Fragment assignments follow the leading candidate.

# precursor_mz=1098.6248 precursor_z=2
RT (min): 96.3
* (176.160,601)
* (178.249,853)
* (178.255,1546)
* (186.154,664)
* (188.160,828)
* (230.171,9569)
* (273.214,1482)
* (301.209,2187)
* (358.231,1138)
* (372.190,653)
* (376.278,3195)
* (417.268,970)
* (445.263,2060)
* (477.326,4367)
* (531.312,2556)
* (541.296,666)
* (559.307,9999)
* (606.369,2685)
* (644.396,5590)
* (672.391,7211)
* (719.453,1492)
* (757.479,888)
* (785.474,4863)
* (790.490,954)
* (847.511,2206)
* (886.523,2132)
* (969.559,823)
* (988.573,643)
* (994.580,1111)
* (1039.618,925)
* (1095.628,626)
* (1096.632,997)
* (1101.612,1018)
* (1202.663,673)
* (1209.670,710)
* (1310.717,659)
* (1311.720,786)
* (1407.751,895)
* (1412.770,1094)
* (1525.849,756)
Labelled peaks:
376.278	y1 +K(tmt)
477.326	y2 +T
606.369	y3 +E
719.453	y4 +I
790.490	y5 +A
847.511	y6 +G
994.580	y7 +F
1095.628	y8 +T
1209.670	y9 +N
1310.717	y10 +T
301.209	b1 +(tmt)-A
358.231	b2 +G
445.263	b3 +S
559.307	b4 +N
672.391	b5 +I
785.474	b6 +I
886.523	b7 +T
1101.612	b9 +TN
1202.663	b10 +T
541.296	b4-H2O
969.559	b8-H2O
273.214	a1
417.268	a3
531.312	a4
644.396	a5
757.479	a6
372.190	int GSNI
230.171	whole tag
1311.720	y10 13C
Call: (tmt)-AGSNIITTNTFGAIETK(tmt)
Reliability: very high, 99%
Formula: C91[13C]8H164N22[15N]2O31; Error: +6.7 ppm; Share of listed intensity explained: 88%; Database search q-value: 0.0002; Protein match: Homocysteine S-methyltransferase (Dhaf_0839, B8FX16)

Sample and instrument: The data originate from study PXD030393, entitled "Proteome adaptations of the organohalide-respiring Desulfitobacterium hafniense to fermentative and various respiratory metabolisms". The sample comes from Desulfitobacterium hafniense DCB-2. enzyme=trypsin. Acquisition details: instrument Orbitrap Fusion Lumos, fragmentation HCD.